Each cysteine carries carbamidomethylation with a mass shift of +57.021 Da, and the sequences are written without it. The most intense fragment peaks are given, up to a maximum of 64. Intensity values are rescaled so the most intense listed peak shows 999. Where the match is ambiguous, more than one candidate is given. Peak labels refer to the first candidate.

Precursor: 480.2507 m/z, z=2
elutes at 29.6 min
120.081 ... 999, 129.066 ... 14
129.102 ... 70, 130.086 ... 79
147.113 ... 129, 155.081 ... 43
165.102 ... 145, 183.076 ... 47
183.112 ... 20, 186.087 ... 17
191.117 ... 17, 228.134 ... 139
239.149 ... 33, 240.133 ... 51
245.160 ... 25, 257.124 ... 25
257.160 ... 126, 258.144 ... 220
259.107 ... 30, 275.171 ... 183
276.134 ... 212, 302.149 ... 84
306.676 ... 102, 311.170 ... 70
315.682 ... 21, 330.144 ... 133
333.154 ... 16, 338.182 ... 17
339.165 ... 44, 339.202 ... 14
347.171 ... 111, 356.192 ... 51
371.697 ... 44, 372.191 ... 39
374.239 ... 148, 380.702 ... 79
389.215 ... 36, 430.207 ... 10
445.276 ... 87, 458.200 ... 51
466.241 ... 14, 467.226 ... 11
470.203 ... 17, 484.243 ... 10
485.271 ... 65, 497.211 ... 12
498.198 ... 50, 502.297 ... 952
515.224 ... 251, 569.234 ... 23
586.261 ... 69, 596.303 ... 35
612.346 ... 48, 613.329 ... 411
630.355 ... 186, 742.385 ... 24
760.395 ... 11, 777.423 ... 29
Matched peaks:
120.081  immonium F
129.066  int GA
129.102  y1-H2O
130.086  y1-NH3
147.113  y1
155.081  a2
183.076  b2
186.087  int QG
228.134  int VQ
257.124  int QGA
257.160  y2-H2O
258.144  y2-NH3
275.171  y2
276.134  int FQ
302.149  a3
315.682  y6++
330.144  b3
333.154  int FQG
347.171  int AFQ
356.192  int QGAV
374.239  y3
380.702  y7-NH3++
389.215  y7++
430.207  a4
445.276  y4
458.200  b4
485.271  y5-NH3
497.211  b5-H2O
498.198  b5-NH3
502.297  y5
515.224  b5
569.234  b6-NH3
586.261  b6
613.329  y6-NH3
630.355  y6
760.395  y7-NH3
777.423  y7
Potential peptides:
1) (pyro)-QAFQGAVQK - confident
Modified residues: cyclisation to pyroglutamate on the N-terminus; Formula: C43H66N12O13; Calculated monoisotopic mass: 958.4872 Da; Share of listed intensity explained: 87%; Bonds covered: 7 of 8; Source protein: Tumor necrosis factor ligand superfamily member 11 (TNFSF11, O14788); Residues: 121-129; Organism: Homo sapiens; Neutral mass: 958.487 Da; Residues the ladder does not order: Q1-A2

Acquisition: Taxon: Homo sapiens. Proteins were subjected to digestion with trypsin. Acquired with HCD fragmentation.